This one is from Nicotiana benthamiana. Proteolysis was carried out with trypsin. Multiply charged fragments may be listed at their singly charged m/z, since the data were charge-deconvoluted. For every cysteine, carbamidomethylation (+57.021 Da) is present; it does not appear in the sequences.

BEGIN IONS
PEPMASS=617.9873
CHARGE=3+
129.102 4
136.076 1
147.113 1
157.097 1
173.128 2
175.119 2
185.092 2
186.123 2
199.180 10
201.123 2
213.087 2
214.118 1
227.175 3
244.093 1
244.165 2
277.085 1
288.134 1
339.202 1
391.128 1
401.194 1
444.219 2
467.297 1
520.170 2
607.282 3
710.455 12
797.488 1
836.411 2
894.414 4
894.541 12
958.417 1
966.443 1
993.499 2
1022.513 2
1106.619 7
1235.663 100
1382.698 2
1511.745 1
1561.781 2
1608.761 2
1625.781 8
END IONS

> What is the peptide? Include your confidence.
1. LINEM(+15.99)EPDPSPLQKPK (0.99)

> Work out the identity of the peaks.
129.102: y1-H2O+, 147.113: y1+, 157.097: internal PS-CO, 185.092: internal PS, 199.180: a2+, 213.087: internal PD, 227.175: b2+, 244.093: internal NE, 244.165: y2+, 277.085: internal EM(+15.99), 339.202: internal PLQ, 391.128: internal NEM(+15.99), 467.297: internal PLQK, 520.170: internal NEM(+15.99)E, 710.455: y6+, 797.488: y7+, 894.414: b8-CH4SO+, 894.541: y8+, 958.417: b8+, 1106.619: y10+, 1235.663: y11+, 1382.698: y12+, 1511.745: y13+, 1561.781: y14-CH4SO+, 1608.761: y14-NH3+, 1625.781: y14+

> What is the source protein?
ATP-dependent helicase BRM (LOC104238854, A0A1U7XYM9, Nicotiana sylvestris), residues 2084 to 2099 (shared; other genes: 3).

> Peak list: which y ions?
y1, y2, y6, y7, y8, y10, y11, y12, y13 and y14.

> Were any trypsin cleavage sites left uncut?
Zero.

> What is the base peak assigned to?
m/z 1235.663 is identified as y11+, representing the last 11 residues (EPDPSPLQKPK), charge 1+.